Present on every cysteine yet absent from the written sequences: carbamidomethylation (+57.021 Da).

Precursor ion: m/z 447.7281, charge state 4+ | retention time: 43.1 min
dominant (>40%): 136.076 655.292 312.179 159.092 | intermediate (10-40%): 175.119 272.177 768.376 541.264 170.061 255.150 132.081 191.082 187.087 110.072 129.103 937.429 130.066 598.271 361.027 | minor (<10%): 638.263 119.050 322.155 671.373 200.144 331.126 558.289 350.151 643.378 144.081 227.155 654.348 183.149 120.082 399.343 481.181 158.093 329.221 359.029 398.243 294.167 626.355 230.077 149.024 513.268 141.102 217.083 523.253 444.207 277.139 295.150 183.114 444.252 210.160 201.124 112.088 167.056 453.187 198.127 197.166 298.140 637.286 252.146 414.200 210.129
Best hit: KVTDNLYWIGGNDHR
Estimated probability: 99%
Modified residues: none
Precursor mass error: +4.6 ppm
Explained intensity: 69%
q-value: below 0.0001
From protein: FprA family A-type flavoprotein (FUT82_13570, A0A0B7GWN0)
Observed mass: 1786.883 Da
Order not shown by the fragments: K1-T3, D4-N5, Y7-W8, G11-D13
Fragment matches:
imm(H) 110.072
imm(R-NH3) 112.088
imm(Y) 136.076
y1-NH3 158.093
imm(W) 159.092
y1 175.119
internal VT-H2O 183.114
internal VT 201.124
b2-H2O 210.160
internal TD 217.083
internal DN 230.077
y2-H2O 294.167
y2-NH3 295.150
y2 312.179
internal YW-CO 322.155
b3 329.221
internal TDN 331.126
internal YW 350.151
internal TDNL 444.207
b5-NH3 541.264
b5 558.289
y5 598.271
y6-H2O 637.286
y6-NH3 638.263
a6 643.378
b6-NH3 654.348
y6 655.292
b6 671.373
y7 768.376
y8-NH3 937.429

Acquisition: The protein sample was treated with trypsin for digestion. Instrument for these spectra: Q Exactive.